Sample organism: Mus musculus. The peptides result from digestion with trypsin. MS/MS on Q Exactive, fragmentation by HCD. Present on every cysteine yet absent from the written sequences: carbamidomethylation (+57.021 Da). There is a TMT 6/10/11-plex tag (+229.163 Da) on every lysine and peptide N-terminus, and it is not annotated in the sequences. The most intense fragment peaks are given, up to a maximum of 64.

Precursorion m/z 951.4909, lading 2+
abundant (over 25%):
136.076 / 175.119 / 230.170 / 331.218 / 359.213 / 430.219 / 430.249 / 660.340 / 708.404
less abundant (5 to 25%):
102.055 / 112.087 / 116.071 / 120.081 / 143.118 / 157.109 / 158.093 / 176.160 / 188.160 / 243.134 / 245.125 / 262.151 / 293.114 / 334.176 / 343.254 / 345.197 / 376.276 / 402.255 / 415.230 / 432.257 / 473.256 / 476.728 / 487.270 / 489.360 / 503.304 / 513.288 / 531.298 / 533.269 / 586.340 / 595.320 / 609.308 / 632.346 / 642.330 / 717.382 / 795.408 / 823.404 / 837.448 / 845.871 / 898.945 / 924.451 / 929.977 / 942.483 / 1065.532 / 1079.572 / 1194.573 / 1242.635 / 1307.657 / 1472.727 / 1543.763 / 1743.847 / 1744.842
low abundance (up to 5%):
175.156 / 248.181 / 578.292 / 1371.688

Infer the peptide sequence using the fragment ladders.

Neutral mass 1900.967 Da (precursor m/z 951.4909, 2+).

y fragments, read from the C-terminus, starting with one water and one proton (19.018):
y1 175.119: +156.101 = R
y2 262.151: +87.032 = S
y4 432.257: +170.106 = possibly A + V, or G + L/I (order not shown)
y5 595.320: +163.063 = Y
y6 708.404: +113.084 = L/I
y7 837.448: +129.044 = E
y9 1079.572: +242.124 = possibly E + L/I (order not shown)
y10 1242.635: +163.063 = Y
y11 1371.688: +129.053 = E
y12 1472.727: +101.039 = T
y13 1543.763: +71.036 = A
Gap between the last y ion and the whole peptide (MH+): 358.21 = E with the terminal +229.16

b ions, from the N-terminus, starting at a proton (1.007):
b1 359.213: +358.206 = E with the terminal +229.16
b2 430.249: +71.036 = A
b3 531.298: +101.049 = T
b4 660.340: +129.042 = E
b5 823.404: +163.064 = Y
b7 1065.532: +242.128 = possibly E + L/I (order not shown)
b8 1194.573: +129.041 = E
b9 1307.657: +113.084 = L/I

Combined: EATEY{242.128}ELY{170.106}SR. These steps give only the mass of each gap. Any L could be I.

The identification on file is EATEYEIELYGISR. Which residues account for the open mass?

The gap of 242.128 is EI, calculated 242.127.
The gap of 170.106 is GI, calculated 170.106.
The whole peptide comes to 1900.962 Da, against 1900.967 measured.

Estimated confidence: almost certain
Peak annotations: 175.119 (y1) | 262.151 (y2) | 432.257 (y4) | 595.320 (y5) | 708.404 (y6) | 837.448 (y7) | 1079.572 (y9) | 1242.635 (y10) | 1371.688 (y11) | 1472.727 (y12) | 1543.763 (y13) | 359.213 (b1) | 430.249 (b2) | 531.298 (b3) | 660.340 (b4) | 823.404 (b5) | 1065.532 (b7) | 1194.573 (b8) | 1307.657 (b9) | 157.109 (y1-H2O) | 158.093 (y1-NH3) | 245.125 (y2-NH3) | 415.230 (y4-NH3) | 578.292 (y5-NH3) | 513.288 (b3-H2O) | 642.330 (b4-H2O) | 331.218 (a1) | 402.255 (a2) | 503.304 (a3) | 632.346 (a4) | 795.408 (a5) | 942.483 (precursor-H2O++) | 243.134 (int. EI) | 293.114 (int. EY) | 334.176 (int. LYG) | 102.055 (imm(E)) | 112.087 (imm(R-NH3)) | 136.076 (imm(Y)) | 230.170 (tag ion)